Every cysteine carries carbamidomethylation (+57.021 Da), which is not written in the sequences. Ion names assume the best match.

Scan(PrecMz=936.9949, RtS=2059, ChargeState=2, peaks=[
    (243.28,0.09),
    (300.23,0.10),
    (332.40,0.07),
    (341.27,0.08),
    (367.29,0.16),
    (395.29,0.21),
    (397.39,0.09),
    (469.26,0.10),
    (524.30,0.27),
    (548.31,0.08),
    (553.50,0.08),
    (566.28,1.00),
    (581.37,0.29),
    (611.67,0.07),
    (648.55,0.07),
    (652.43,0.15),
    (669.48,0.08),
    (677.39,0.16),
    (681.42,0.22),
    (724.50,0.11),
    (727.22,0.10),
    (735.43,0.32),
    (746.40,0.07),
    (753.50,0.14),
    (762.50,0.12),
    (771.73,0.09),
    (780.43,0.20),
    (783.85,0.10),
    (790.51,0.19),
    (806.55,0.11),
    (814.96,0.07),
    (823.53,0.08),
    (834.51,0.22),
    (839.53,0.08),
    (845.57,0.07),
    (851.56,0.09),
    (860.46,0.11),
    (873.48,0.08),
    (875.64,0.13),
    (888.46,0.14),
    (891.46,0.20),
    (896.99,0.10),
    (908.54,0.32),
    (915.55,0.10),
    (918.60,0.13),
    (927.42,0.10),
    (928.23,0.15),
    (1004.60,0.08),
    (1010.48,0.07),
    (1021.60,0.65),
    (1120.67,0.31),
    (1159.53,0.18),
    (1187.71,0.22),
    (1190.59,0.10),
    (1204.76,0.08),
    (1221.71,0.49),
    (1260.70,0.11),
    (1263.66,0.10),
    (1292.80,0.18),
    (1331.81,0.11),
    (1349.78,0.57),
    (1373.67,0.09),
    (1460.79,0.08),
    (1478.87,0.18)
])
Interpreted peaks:
  332.40 y3
  469.26 y4
  566.28 y5
  681.42 y6
  780.43 y7
  908.54 y8
  1021.60 y9
  1120.67 y10
  1221.71 y11
  611.67 y11^2
  1292.80 y12
  1349.78 y13
  1478.87 y14
  395.29 b4
  524.30 b5
  581.37 b6
  652.43 b7
  753.50 b8
  243.28 y2-H2O
  548.31 y5-H2O
  762.50 y7-H2O
  891.46 y8-NH3
  1004.60 y9-NH3
  1204.76 y11-NH3
  1331.81 y13-H2O
  1460.79 y14-H2O
  735.43 b8-H2O
  834.51 b9-H2O
  367.29 a4
  553.50 a6
  928.23 precursor-H2O^2
Candidates, best first: {"[-17.0265]-QAVLEGATVIQVDPHANK": "99%"}
PTMs: cyclisation to pyroglutamate on the N-terminus
Precursor error: +0.6 ppm
Explained intensity: 67%
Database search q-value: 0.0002

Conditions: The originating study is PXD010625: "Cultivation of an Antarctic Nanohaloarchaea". Sample details: run type: fraction series; organism: Candidatus Nanohaloarchaeum antarcticus with Halorubrum lacusprofundi (enrichment co-culture); material: cells (whole cell protein extract); extract: SDS-PAGE gel slice, in-gel trypsin digest; fraction: gel slice 95-175 kDa. Protease used: trypsin. Instrument = Orbitrap Fusion Lumos. Fragments were measured at unit resolution, so match them within 0.5 m/z.